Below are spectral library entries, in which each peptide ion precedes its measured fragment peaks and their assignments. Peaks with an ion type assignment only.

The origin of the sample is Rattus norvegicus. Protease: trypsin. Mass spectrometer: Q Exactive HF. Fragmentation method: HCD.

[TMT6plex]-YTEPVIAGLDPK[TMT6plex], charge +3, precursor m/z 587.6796
136.076:0.11 [imm(Y)], 230.171:0.33 [whole tag], 237.169:0.10 [y2(2+)], 376.276:0.35 [y1], 473.330:1.00 [y2], 623.323:0.27 [b3],
758.456:0.08 [y5], 819.447:0.59 [b5], 932.529:0.11 [b6], 1060.577:0.11 [b8]
P(correct): 99%

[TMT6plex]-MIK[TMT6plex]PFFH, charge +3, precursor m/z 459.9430
110.072:0.78 [imm(H)], 120.081:0.26 [imm(F)], 156.077:1.00 [y1], 230.171:0.29 [whole tag], 285.135:0.04 [y2-H2O], 303.146:0.10 [y2],
361.212:0.08 [b1], 416.281:0.39 [b3(2+)], 464.806:0.04 [b4(2+)], 474.297:0.05 [b2], 538.342:0.47 [b5(2+)], 611.875:0.22 [b6(2+)]
P(correct): 99%

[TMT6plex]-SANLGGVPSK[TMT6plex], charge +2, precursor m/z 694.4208
230.171:0.49 [whole tag], 289.207:0.05 [a1], 317.204:0.17 [b1], 360.245:0.05 [a2], 376.275:0.19 [y1], 388.240:0.14 [b2],
463.311:0.06 [y2], 502.284:0.26 [b3], 560.362:1.00 [y3], 587.370:0.11 [a4], 615.366:0.19 [b4], 659.430:0.06 [y4],
672.388:0.15 [b5], 685.409:0.15 [parent-H2O(2+)], 685.908:0.23 [parent-NH3(2+)], 716.453:0.09 [y5], 729.411:0.21 [b6], 773.476:0.30 [y6],
800.487:0.17 [a7], 828.478:0.53 [b7], 886.558:0.09 [y7], 1000.612:0.10 [y8], 1071.632:0.07 [y9]
P(correct): 99%

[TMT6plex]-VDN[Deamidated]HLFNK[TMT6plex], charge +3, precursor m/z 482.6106
110.072:1.00 [imm(H)], 120.081:0.24 [imm(F)], 230.171:0.57 [whole tag], 329.240:0.07 [b1], 339.673:0.07 [b4-H2O(2+)], 348.680:0.89 [b4(2+)],
376.276:0.46 [y1], 405.223:0.07 [b5(2+)], 416.271:0.07 [a2], 444.267:0.20 [b2], 473.288:0.06 [y2-NH3], 490.319:0.51 [y2],
559.294:0.70 [b3], 637.389:0.75 [y3], 678.340:0.10 [b4-H2O], 696.352:0.38 [b4], 750.473:0.20 [y4]
P(correct): 99%